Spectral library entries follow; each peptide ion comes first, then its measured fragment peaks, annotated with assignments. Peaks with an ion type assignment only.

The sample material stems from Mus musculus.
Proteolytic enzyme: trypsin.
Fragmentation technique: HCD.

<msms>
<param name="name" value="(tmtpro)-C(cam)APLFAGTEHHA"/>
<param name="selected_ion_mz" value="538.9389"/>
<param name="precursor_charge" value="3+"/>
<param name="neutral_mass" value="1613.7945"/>
<mz>1079.527 982.475 893.488 869.390 865.493 851.380 746.418 722.322 718.424 704.311 651.285 633.335 633.274 594.264 536.281 508.288 493.216 465.246 437.251 435.199 425.178 364.173 361.665 358.213 352.659 326.146 317.141 297.636 275.125 267.109 227.114 219.113 211.144 209.103 191.118 183.149 120.081</mz>
<rel>2.5 5.9 7.3 33.3 1.8 4.5 73.3 36.9 10.3 5.3 35.8 2.6 11.6 4.8 100.0 5.7 2.9 23.2 1.7 3.6 4.1 10.0 4.5 1.2 2.1 3.7 1.5 1.3 4.7 1.3 15.2 3.4 3.6 2.1 5.9 9.4 86.3</rel>
<assignment>"y10" "y9" "b5" "y8" "a5" "y8-H2O" "b4" "y7" "a4" "y7-H2O" "y6" "b3" "y6-H2O" "y5" "b2" "a2" "y4" "b1" "a1" "y8²⁺" "int. GTEH" "y3" "y7²⁺" "int. PLF" "y7-H2O²⁺" "y6²⁺" "y6-H2O²⁺" "y5²⁺" "int. HH" "int. EH" "y2" "int. FA" "int. PL" "y2-H2O" "int. FA-CO" "int. PL-CO" "imm F"</assignment>
</msms>
Probability: 0.99

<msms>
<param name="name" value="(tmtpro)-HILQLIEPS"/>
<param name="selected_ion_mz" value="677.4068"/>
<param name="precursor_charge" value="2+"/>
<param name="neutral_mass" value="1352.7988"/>
<mz>1151.711 1123.716 1022.669 994.674 909.585 881.590 796.501 768.506 668.442 640.448 576.360 555.358 527.363 511.839 484.277 455.296 446.783 442.274 414.279 398.754 356.219 355.234 332.146 314.135 243.134 242.150 227.176 214.155 203.103 199.181</mz>
<rel>25.8 2.2 18.0 2.3 24.5 3.3 27.4 2.3 29.1 1.8 6.1 20.3 3.0 5.7 1.1 52.1 1.8 25.7 3.4 100.0 1.1 3.0 1.9 2.8 1.6 4.8 2.4 2.0 53.9 3.1</rel>
<assignment>"b7" "a7" "b6" "a6" "b5" "a5" "b4" "a4" "b3" "a3" "b7²⁺" "b2" "a2" "b6²⁺" "int. QLIE" "b5²⁺" "b5-NH3²⁺" "b1" "a1" "b4²⁺" "int. LIE" "int. ILQ" "y3" "y3-H2O" "int. IE" "int. LQ" "int. IL" "int. LQ-CO" "y2" "int. IL-CO"</assignment>
</msms>
Probability: 0.99

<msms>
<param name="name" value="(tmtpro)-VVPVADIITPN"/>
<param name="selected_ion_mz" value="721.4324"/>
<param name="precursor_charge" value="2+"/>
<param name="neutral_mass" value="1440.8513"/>
<mz>1212.752 1194.743 1111.705 1083.711 998.621 970.624 885.537 770.510 712.430 699.473 671.477 609.362 600.405 503.352 496.277 475.357 426.235 404.283 383.193 376.288 331.161 328.223 305.214 268.166 230.113 215.139 213.087 199.108 197.128 187.071 171.113 169.134</mz>
<rel>15.4 8.4 20.1 1.5 32.8 3.1 89.5 10.2 1.2 16.8 2.3 1.1 1.2 62.2 2.7 2.5 1.1 18.6 16.6 3.7 18.2 2.0 1.7 1.3 100.0 4.9 12.5 4.0 1.5 1.1 3.5 1.7</rel>
<assignment>"b9" "b9-H2O" "b8" "a8" "b7" "a7" "b6" "b5" "precursor-H2O²⁺" "b4" "a4" "int. PVADII" "b3" "b2" "int. PVADI" "a2" "y4-H2O" "b1" "int. PVAD" "a1" "y3" "int. IIT" "tag ion" "int. PVA" "y2" "int. IT" "y2-NH3" "int. TP" "int. VP" "int. AD" "int. VA" "int. VP-CO"</assignment>
</msms>
Probability: 0.99

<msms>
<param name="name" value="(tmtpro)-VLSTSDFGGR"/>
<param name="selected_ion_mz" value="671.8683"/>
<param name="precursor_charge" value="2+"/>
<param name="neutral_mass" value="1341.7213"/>
<mz>1054.576 939.454 907.506 826.371 739.338 662.864 604.398 517.367 436.230 419.204 404.283 376.288 305.215 272.136 175.119 158.093 120.081</mz>
<rel>6.1 34.7 60.6 15.1 5.5 11.3 5.9 12.3 100.0 8.2 49.8 16.6 14.5 7.7 13.7 11.1 10.5</rel>
<assignment>"b7" "y9" "b6" "y8" "y7" "precursor-H2O²⁺" "b3" "b2" "y4" "y4-NH3" "b1" "a1" "tag ion" "y3-NH3" "y1" "y1-NH3" "imm F"</assignment>
</msms>
Probability: 0.99